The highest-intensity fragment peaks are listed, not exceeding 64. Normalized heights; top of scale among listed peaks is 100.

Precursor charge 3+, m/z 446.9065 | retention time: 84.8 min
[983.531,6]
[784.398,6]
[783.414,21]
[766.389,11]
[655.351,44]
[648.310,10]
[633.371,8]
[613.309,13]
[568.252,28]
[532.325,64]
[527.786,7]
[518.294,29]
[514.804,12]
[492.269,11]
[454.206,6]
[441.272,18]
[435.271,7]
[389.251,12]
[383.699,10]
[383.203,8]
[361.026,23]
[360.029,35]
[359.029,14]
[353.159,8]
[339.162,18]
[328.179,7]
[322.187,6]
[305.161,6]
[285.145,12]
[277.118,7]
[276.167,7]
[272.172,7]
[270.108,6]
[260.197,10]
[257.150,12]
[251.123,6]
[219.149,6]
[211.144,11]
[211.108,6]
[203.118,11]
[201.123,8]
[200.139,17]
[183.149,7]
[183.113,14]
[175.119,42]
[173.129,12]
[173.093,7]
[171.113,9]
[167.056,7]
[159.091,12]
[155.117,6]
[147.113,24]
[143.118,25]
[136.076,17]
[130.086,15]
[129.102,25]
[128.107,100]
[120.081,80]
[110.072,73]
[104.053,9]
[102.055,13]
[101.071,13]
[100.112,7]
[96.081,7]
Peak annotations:
128.107 a1
110.072 immonium H
655.351 y5
175.119 y1
518.294 y4
783.414 y6
101.071 immonium Q
102.055 immonium E
389.251 y3
257.150 a2
285.145 b2
766.389 y6-NH3
492.269 y8^2+
383.699 y6-NH3^2+
383.203 y6-H2O^2+
328.179 y5^2+
276.167 y2
527.786 y9^2+
983.531 y8
Top hit: (+42.01)-IEASLQHEITR, moderate, 65%

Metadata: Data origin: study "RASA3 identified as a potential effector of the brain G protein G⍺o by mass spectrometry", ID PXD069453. The analysed material came from Mus musculus. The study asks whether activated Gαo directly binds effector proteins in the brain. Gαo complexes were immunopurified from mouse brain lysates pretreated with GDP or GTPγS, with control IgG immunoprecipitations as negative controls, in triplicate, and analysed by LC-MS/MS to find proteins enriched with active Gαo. Conditions of this sample: material: whole brain lysate immunoprecipitate; treatment: control IgG IP; extract: gel plug in-gel tryptic digest. The digesting enzyme was trypsin. Acquired on Q Exactive Plus.